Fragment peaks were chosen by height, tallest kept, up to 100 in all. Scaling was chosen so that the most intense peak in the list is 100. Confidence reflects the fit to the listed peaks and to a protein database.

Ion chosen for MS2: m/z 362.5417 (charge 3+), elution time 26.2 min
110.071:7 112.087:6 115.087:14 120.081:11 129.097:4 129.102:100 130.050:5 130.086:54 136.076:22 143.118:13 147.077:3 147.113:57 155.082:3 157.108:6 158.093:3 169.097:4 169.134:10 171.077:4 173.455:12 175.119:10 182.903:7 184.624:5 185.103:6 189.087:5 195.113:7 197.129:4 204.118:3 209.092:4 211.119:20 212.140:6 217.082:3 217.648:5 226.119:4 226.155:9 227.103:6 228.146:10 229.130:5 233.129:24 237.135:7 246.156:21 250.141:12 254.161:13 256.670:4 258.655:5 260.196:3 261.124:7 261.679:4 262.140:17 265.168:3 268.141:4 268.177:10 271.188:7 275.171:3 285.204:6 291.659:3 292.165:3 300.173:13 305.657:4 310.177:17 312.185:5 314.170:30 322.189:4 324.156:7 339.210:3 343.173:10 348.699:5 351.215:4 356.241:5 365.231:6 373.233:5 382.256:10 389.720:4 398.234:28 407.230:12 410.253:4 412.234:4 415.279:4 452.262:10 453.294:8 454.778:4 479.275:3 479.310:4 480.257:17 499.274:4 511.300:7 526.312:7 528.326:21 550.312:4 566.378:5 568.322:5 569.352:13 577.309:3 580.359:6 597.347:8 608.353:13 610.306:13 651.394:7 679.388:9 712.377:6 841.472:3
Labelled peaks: 147.113 y1, 310.177 y2, 407.230 y3, 204.118 y3(2+), 356.241 b3, 453.294 b4, 679.388 b6, 129.102 y1-H2O, 130.086 y1-NH3, 292.165 y2-H2O, 147.077 y2-NH3(2+), 499.274 y8-NH3(2+), 651.394 a6, 324.156 int(PPE), 351.215 int(RPP), 382.256 int(KRP), 479.310 int(KRPP), 480.257 int(RPPE), 112.087 R-NH3 immonium, 136.076 Y immonium
Possible peptides:
1. AKRPPEPYK, probability 0.98
Chemical formula: C50H80N14O13
Precursor error: +0.3 ppm
Share of listed intensity explained: 36%
Backbone bonds with an ion: 5 of 8
Species: Fusobacterium nucleatum
Measured neutral mass: 1084.603 Da
Residues the ladder does not order: A1-R3, P5-E6

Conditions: This one is from Fusobacterium nucleatum subsp. nucleatum ATCC 23726. Sample conditions: strain: ATCC 23726; material: cells; genome: NZ_CP028109.1. Cleavage enzyme: trypsin. The mass spectrometer used was Orbitrap Fusion, with HCD as the fragmentation method.